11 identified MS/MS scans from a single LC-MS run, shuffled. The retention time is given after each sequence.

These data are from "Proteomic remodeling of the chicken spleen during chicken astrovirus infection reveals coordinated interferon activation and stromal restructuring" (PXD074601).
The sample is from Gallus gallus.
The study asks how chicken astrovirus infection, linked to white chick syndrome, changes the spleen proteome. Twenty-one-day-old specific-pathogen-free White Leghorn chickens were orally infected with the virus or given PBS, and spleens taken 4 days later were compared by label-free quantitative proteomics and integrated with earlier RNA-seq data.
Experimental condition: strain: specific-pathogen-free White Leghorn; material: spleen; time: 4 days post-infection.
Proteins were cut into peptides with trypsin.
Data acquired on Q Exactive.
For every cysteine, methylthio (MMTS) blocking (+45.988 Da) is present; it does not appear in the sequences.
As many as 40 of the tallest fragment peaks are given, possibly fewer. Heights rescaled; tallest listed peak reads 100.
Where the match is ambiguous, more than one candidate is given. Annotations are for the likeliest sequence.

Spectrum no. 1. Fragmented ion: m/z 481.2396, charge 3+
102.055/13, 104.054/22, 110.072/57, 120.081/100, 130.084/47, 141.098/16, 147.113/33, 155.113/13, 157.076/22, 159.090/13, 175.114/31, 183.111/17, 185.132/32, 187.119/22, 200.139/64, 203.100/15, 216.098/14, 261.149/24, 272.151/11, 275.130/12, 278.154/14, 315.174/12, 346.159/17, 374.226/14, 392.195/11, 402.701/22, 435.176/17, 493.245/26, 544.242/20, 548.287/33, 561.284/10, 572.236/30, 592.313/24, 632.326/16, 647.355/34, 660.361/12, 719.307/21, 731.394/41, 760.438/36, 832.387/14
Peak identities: 147.113 = y(1); 278.154 = y(2); 392.195 = y(3); 493.245 = y(4); 592.313 = y(5); 130.084 = y(1)-NH3; 435.176 = b(3)-H2O; 572.236 = b(4)-H2O; 719.307 = b(5)-H2O; 832.387 = b(6)-H2O; 102.055 = a(1); 216.098 = int(TN); 104.054 = imm. M; 110.072 = imm. H; 120.081 = imm. F; 159.090 = imm. W
Suggested sequence: EWHHFLVTNMK, probability 99%
Retention time: 69.7 min

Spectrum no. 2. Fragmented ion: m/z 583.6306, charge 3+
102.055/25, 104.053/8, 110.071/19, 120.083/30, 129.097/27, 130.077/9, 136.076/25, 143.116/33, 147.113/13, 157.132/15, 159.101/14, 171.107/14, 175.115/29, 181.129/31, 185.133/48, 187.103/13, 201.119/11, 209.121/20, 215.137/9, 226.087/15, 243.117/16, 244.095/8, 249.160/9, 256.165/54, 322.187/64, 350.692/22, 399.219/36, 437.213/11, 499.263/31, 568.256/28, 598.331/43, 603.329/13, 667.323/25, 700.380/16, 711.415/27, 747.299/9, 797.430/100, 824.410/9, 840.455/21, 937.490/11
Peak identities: 322.187 = y(2); 437.213 = y(3); 568.256 = y(4); 667.323 = y(5); 499.263 = b(4); 598.331 = b(5); 711.415 = b(6); 840.455 = b(7); 102.055 = imm. E; 104.053 = imm. M; 120.083 = imm. F
Suggested sequence: QRVDVLENQVMDFR, probability 99%
Retention time: 100.2 min

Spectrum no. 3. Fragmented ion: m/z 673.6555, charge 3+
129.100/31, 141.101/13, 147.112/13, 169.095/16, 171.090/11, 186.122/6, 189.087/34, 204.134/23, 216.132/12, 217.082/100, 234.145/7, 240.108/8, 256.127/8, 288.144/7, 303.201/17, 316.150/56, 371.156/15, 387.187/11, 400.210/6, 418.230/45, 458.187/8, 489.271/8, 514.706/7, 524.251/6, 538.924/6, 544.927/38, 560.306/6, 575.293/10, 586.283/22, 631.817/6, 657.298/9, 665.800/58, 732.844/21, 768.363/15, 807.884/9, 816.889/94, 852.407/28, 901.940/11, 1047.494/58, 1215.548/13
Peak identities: 147.112 = y(1); 234.145 = y(2); 418.230 = y(4); 489.271 = y(5); 560.306 = y(6); 1047.494 = y(11); 524.251 = y(11)²⁺; 631.817 = y(13)²⁺; 732.844 = y(15)²⁺; 768.363 = y(16)²⁺; 816.889 = y(17)²⁺; 852.407 = y(18)²⁺; 901.940 = y(19)²⁺; 217.082 = b(2); 316.150 = b(3); 387.187 = b(4); 216.132 = y(2)-H2O; 807.884 = y(17)-H2O²⁺; 657.298 = b(14)-NH3²⁺; 189.087 = a(2); 141.101 = int(AP-CO); 169.095 = int(AP); 256.127 = int(PAS); 371.156 = int(PASD); 458.187 = int(PASDS); 586.283 = int(PASDSK)
Suggested sequence: SEVAPASDSKPSSSEAAPSSK, probability 99%
Retention time: 26.0 min

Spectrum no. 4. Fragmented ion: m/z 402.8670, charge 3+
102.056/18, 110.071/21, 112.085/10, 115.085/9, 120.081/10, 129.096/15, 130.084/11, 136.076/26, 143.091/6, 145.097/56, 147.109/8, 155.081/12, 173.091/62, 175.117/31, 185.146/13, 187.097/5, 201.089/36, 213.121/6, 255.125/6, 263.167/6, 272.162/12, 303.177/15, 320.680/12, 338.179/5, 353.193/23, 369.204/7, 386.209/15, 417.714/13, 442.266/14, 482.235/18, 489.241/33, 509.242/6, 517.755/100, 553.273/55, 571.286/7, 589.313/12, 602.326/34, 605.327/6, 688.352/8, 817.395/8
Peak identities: 175.117 = y(1); 353.193 = y(5)²⁺; 417.714 = y(6)²⁺; 482.235 = y(7)²⁺; 517.755 = y(8)²⁺; 553.273 = y(9)²⁺; 173.091 = b(2); 688.352 = y(5)-NH3; 817.395 = y(6)-NH3; 509.242 = y(8)-NH3²⁺; 155.081 = b(2)-H2O; 145.097 = a(2); 102.056 = imm. E; 136.076 = imm. Y
Suggested sequence: TAAEEYRPNR, probability 99%
Retention time: 21.9 min

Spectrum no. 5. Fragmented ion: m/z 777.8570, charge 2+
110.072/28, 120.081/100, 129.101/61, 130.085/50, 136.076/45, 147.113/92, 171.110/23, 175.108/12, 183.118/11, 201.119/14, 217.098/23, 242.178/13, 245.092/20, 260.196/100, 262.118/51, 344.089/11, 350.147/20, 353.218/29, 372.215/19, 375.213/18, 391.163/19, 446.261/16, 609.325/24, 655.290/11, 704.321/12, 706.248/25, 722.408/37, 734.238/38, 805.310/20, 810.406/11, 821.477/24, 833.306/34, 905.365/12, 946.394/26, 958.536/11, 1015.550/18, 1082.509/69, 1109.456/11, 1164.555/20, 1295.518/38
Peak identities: 147.113 = y(1); 260.196 = y(2); 446.261 = y(4); 609.325 = y(5); 722.408 = y(6); 821.477 = y(7); 958.536 = y(8); 1015.550 = y(9); 1164.555 = y(10); 704.321 = y(12)²⁺; 262.118 = b(2); 391.163 = b(3); 734.238 = b(6); 833.306 = b(7); 946.394 = b(8); 1109.456 = b(9); 1295.518 = b(11); 129.101 = y(1)-H2O; 130.085 = y(1)-NH3; 245.092 = b(2)-NH3; 706.248 = a(6); 805.310 = a(7); 110.072 = imm. H; 120.081 = imm. F; 136.076 = imm. Y
Suggested sequence: FNECGHVLYADIK, probability 99%
Retention time: 94.3 min

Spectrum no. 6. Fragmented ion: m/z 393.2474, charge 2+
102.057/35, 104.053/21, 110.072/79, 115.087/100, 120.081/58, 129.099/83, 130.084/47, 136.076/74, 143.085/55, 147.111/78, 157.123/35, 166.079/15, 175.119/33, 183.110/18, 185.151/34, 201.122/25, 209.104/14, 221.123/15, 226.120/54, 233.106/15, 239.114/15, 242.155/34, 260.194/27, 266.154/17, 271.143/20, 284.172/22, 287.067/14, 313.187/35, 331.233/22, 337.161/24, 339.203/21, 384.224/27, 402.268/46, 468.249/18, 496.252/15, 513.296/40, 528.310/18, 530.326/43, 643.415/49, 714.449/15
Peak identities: 147.111 = y(1); 260.194 = y(2); 331.233 = y(3); 402.268 = y(4); 643.415 = y(6); 714.449 = y(7); 271.143 = b(3); 384.224 = b(4); 130.084 = y(1)-NH3; 115.087 = a(2); 313.187 = int(AQL)
Suggested sequence: AAQLAALK, probability 99%
Retention time: 41.1 min

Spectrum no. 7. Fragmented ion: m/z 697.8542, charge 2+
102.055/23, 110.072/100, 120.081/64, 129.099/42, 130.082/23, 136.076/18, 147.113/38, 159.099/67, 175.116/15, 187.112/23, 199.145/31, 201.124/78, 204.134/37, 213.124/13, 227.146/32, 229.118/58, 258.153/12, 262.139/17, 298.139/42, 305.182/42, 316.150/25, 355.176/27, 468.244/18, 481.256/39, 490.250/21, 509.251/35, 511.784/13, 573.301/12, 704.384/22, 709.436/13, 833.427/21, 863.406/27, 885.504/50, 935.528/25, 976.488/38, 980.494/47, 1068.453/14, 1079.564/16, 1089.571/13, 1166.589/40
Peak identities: 147.113 = y(1); 262.139 = y(2); 490.250 = y(4); 704.384 = y(6); 833.427 = y(7); 980.494 = y(8); 1079.564 = y(9); 1166.589 = y(10); 229.118 = b(2); 316.150 = b(3); 298.139 = b(3)-H2O; 201.124 = a(2); 102.055 = imm. E; 120.081 = imm. F
Suggested sequence: VESVFETLVEDK, probability 99%
Retention time: 121.0 min

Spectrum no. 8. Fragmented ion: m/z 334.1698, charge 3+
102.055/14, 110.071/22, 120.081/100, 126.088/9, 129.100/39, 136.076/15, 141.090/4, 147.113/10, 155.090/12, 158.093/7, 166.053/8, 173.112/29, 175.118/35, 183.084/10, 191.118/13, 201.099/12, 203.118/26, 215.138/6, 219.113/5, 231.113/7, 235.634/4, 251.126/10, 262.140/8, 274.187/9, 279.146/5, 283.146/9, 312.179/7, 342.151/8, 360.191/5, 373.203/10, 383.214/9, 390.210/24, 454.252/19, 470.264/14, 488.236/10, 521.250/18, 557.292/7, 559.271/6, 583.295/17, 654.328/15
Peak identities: 175.118 = y(1); 312.179 = y(2); 383.214 = y(3); 454.252 = y(4); 583.295 = y(5); 654.328 = y(6); 158.093 = y(1)-NH3; 219.113 = y(4)-NH3²⁺; 283.146 = y(5)-H2O²⁺; 102.055 = imm. E; 110.071 = imm. H; 120.081 = imm. F
Suggested sequence: AQFAEAAHR, probability 98%
Retention time: 22.6 min

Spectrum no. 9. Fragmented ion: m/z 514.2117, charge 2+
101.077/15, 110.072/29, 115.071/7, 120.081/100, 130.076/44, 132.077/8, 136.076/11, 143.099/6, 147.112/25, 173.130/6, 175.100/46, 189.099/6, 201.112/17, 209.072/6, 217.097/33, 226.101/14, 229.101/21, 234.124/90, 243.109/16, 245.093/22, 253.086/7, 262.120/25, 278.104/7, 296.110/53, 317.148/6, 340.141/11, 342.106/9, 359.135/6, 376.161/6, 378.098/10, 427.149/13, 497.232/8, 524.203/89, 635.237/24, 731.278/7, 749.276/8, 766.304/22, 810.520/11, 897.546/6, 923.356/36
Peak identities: 147.112 = y(1); 296.110 = y(2); 427.149 = y(3); 524.203 = y(4); 766.304 = y(6); 262.120 = b(2); 376.161 = b(3); 635.237 = y(5)-NH3; 749.276 = y(6)-NH3; 245.093 = b(2)-NH3; 359.135 = b(3)-NH3; 234.124 = a(2); 229.101 = int(PM); 243.109 = int(NQ); 378.098 = int(PMC); 120.081 = imm. F
Suggested sequence: NFNQPMCK, probability 99%
Retention time: 56.2 min

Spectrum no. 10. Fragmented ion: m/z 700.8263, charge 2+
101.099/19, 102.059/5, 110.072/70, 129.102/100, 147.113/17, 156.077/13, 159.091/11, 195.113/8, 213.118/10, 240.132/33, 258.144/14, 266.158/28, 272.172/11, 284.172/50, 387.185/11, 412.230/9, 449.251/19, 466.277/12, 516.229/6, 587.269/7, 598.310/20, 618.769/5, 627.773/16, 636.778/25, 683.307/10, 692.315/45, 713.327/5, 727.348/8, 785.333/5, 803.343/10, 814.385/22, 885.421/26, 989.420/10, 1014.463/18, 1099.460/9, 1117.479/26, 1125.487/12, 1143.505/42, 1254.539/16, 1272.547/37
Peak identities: 147.113 = y(1); 284.172 = y(2); 412.230 = y(3); 598.310 = y(4); 727.348 = y(5); 814.385 = y(6); 885.421 = y(7); 1014.463 = y(8); 1143.505 = y(9); 1272.547 = y(10); 636.778 = y(10)²⁺; 258.144 = b(2); 387.185 = b(3); 516.229 = b(4); 587.269 = b(5); 803.343 = b(7); 989.420 = b(8); 1117.479 = b(9); 1254.539 = b(10); 627.773 = b(10)²⁺; 129.102 = y(1)-H2O; 1125.487 = y(9)-H2O; 240.132 = b(2)-H2O; 785.333 = b(7)-H2O; 1099.460 = b(9)-H2O; 618.769 = b(10)-H2O²⁺; 692.315 = parent-NH3²⁺; 110.072 = imm. H; 159.091 = imm. W
Suggested sequence: KEEEASEWQHK, probability 99%
Retention time: 21.2 min

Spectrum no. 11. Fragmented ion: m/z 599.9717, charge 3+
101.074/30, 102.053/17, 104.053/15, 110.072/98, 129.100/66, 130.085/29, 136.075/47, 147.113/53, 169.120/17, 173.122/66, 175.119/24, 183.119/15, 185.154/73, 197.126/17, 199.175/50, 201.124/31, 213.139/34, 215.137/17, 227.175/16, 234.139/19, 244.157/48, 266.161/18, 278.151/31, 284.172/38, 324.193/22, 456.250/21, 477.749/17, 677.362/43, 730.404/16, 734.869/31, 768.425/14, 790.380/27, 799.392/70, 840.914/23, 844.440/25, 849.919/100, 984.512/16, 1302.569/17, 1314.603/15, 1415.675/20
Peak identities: 147.113 = y(1); 284.172 = y(2); 768.425 = y(6); 677.362 = y(11)²⁺; 734.869 = y(12)²⁺; 799.392 = y(13)²⁺; 849.919 = y(14)²⁺; 201.124 = b(2); 130.085 = y(1)-NH3; 266.161 = y(2)-H2O; 840.914 = y(14)-H2O²⁺; 110.072 = imm. H
Suggested sequence: VTEDSRDQVLEELHK, probability 99%
Retention time: 58.8 min